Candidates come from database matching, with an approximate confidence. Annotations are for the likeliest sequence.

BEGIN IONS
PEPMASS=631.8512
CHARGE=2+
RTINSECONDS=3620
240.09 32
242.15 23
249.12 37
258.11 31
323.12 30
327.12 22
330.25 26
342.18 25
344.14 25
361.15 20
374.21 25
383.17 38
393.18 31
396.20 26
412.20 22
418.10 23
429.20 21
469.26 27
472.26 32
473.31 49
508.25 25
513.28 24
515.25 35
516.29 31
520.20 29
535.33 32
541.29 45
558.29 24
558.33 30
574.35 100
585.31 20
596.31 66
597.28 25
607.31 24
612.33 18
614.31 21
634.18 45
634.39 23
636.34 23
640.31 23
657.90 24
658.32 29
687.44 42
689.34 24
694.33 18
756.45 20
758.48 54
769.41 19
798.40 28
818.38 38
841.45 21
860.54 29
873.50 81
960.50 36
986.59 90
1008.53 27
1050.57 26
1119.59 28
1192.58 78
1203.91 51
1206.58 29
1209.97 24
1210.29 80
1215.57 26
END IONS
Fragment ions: 473.31 is y4 | 574.35 is y5 | 687.44 is y6 | 758.48 is y7 | 873.50 is y8 | 986.59 is y9 | 689.34 is b6 | 249.12 is a2 | 429.20 is internal ELDA
Match: FELDAITNVLK (confidence 70%); else FELDALTNVLK (confidence 30%)
I/L variants: identical fragment masses.
Observed mass: 1261.688 Da

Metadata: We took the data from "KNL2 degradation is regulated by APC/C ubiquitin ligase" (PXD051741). This sample is of Arabidopsis thaliana origin. Conditions of this sample: extract: IgG bead affinity purification, in-gel tryptic digest. The digesting enzyme was trypsin. Note that the instrument was maXis.